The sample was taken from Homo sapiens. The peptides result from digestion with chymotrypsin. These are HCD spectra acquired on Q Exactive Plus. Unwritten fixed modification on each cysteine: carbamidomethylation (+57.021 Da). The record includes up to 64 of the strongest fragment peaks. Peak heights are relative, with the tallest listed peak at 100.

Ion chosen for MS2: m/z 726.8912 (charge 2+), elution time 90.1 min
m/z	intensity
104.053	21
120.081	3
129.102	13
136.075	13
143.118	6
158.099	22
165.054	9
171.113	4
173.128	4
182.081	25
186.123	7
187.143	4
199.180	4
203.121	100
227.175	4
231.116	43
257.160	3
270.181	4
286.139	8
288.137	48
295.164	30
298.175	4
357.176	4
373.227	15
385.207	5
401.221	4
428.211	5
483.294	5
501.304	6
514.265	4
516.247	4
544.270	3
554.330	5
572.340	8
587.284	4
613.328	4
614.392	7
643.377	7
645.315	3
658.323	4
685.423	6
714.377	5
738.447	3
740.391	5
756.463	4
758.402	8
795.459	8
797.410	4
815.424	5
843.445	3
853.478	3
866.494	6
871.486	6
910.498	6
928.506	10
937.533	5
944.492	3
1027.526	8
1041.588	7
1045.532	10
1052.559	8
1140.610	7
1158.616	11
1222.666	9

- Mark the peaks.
  Imm-M: 104.053
Imm-Y: 136.075
internal GL-CO: 143.118
internal GL: 171.113
y1: 182.081
internal GK: 186.123
internal IL-CO: 199.180
a2: 203.121
internal IL: 227.175
b2: 231.116
internal AGK: 257.160
internal VGL: 270.181
internal GLD: 286.139
b3: 288.137
y2: 295.164
internal GLDA: 357.176
a4: 373.227
internal VGLD: 385.207
b4: 401.221
b11-H2O²⁺: 514.265
b5: 516.247
b6: 587.284
b7: 658.323
y7: 795.459
b9: 843.445
y8: 866.494
y9: 937.533
b10: 944.492
b11-H2O: 1027.526
b11: 1045.532
y10: 1052.559
b12-H2O: 1140.610
b12: 1158.616
y12: 1222.666

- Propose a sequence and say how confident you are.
  1. MVGLDAAGKTTILY | confident, 99%

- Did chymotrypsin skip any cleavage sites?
  2; cleavage was missed after L4 and L13.

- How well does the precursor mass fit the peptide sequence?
  Theory gives m/z 726.8920; the error is then -1.1 ppm.

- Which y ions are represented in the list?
  y1, y2, y7, y8, y9, y10 and y12.